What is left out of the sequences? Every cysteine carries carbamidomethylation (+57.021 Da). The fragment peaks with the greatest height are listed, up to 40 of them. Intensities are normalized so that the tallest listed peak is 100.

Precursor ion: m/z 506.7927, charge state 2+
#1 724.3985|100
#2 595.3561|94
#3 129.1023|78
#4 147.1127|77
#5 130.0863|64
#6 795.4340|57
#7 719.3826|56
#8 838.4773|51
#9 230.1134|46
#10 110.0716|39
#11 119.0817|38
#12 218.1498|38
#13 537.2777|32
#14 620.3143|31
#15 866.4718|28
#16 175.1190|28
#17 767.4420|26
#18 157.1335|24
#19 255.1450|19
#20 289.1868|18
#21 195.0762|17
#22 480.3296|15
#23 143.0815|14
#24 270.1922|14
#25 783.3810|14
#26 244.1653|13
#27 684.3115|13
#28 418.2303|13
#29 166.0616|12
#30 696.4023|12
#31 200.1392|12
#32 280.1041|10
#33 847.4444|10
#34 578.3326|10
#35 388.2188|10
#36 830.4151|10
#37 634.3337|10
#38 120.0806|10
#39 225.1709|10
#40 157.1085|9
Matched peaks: 147.1127 (y1 +K) | 218.1498 (y2 +A) | 289.1868 (y3 +A) | 418.2303 (y4 +E) | 270.1922 (b2 +RL) | 480.3296 (b4 +PL) | 595.3561 (b5 +D) | 724.3985 (b6 +E) | 795.4340 (b7 +A) | 866.4718 (b8 +A) | 129.1023 (y1-H2O) | 130.0863 (y1-NH3) | 200.1392 (y2-H2O) | 578.3326 (b5-NH3) | 696.4023 (a6) | 767.4420 (a7) | 838.4773 (a8) | 143.0815 (int(AA))
Matches:
1. RLPLDEAAK (confidence 0.99)
Modifications: none; Chemical formula: C44H77N13O14; Precursor error: -0.4 ppm; Explained intensity: 61%; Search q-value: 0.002; Termini: one end was not made by the enzyme

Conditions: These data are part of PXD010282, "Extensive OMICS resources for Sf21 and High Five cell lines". The study's record names Spodoptera frugiperda and Trichoplusia ni. Proteins were cut into peptides with trypsin. Fragment peaks have been charge-reduced to 1+ wherever their charge could be determined.